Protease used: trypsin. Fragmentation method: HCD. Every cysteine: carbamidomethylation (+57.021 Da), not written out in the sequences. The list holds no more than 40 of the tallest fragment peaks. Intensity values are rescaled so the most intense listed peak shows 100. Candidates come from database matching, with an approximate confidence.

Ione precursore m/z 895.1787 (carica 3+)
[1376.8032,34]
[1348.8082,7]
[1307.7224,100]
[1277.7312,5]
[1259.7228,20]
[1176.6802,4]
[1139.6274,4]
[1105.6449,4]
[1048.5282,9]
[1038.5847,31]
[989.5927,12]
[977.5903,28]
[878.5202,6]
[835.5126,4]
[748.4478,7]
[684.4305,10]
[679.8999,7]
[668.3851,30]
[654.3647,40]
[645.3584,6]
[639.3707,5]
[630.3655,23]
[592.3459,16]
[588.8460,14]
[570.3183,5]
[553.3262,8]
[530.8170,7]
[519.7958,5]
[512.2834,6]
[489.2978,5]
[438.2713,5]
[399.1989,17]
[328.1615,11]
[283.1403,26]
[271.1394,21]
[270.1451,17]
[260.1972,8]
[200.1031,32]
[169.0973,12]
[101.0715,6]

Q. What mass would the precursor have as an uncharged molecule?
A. Using (m/z − 1.00728) × 3, the mass is 2682.514 Da.

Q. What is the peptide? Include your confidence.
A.
- [Carbamyl]-GVAGALRPLVQATVPATPEQPVLDLK - 99%

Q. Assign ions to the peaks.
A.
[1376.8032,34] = b14+
[1348.8082,7] = a14+
[1307.7224,100] = y12+
[1277.7312,5] = b13+
[1259.7228,20] = b13-H2O+
[1176.6802,4] = b12+
[1139.6274,4] = y10+
[1105.6449,4] = b11+
[1048.5282,9] = n/a
[1038.5847,31] = y9+
[989.5927,12] = n/a
[977.5903,28] = b10+
[878.5202,6] = b9+
[835.5126,4] = n/a
[748.4478,7] = n/a
[684.4305,10] = y6+
[679.8999,7] = b14-H2O++
[668.3851,30] = b7+
[654.3647,40] = y12++
[645.3584,6] = y12-H2O++
[639.3707,5] = b13++
[630.3655,23] = b13-H2O++
[592.3459,16] = n/a
[588.8460,14] = b12++
[570.3183,5] = y10++
[553.3262,8] = b11++
[530.8170,7] = n/a
[519.7958,5] = y9++
[512.2834,6] = b6+
[489.2978,5] = b10++
[438.2713,5] = internal PLVQ
[399.1989,17] = b5+
[328.1615,11] = b4+
[283.1403,26] = n/a
[271.1394,21] = b3+
[270.1451,17] = internal PAT
[260.1972,8] = y2+
[200.1031,32] = b2+
[169.0973,12] = internal PA
[101.0715,6] = Q immonium

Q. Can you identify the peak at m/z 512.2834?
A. What appears at m/z 512.2834 is b6+, namely the first 6 residues (GVAGAL), charge 1+.

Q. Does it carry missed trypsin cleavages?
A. It has none.

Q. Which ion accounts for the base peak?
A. The signal at m/z 1307.7224 is annotated y12+: the last 12 residues (PATPEQPVLDLK), charge 1+.